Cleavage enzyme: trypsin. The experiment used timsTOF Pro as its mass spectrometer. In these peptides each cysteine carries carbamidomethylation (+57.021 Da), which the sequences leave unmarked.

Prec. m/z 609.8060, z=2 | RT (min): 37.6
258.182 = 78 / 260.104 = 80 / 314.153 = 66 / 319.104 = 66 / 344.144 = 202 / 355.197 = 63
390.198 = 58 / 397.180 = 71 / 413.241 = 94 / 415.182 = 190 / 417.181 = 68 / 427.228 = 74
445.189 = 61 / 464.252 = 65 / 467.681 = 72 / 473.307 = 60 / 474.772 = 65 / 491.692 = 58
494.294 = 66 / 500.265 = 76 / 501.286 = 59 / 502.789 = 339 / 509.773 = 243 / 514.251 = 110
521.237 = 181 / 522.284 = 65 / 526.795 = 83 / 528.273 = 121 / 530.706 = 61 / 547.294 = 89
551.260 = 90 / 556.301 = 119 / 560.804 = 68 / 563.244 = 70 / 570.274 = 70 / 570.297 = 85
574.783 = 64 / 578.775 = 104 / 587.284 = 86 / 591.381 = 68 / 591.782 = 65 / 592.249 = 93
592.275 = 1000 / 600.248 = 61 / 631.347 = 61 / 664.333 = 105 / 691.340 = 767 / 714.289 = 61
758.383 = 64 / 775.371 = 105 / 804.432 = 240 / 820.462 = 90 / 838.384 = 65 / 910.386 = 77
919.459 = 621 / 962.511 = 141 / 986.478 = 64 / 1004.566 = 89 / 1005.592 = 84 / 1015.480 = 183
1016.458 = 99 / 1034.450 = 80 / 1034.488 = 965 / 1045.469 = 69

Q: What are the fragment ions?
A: {"y6+": 592.275, "y10+": 1034.488, "y7+": 691.340, "y9+": 919.459, "y8+": 804.432, "internal LDD": 344.144, "b4+": 415.182, "b10+": 1015.480, "y5+": 521.237, "b5+": 528.273, "y10-H2O+": 1016.458, "y4+": 390.198}

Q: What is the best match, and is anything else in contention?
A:
* ALDDLVAMGEGK [99%]

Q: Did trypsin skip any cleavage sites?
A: No, none.

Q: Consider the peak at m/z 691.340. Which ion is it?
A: You are looking at y7+ at m/z 691.340, which corresponds to the last 7 residues (VAMGEGK), charge 1+.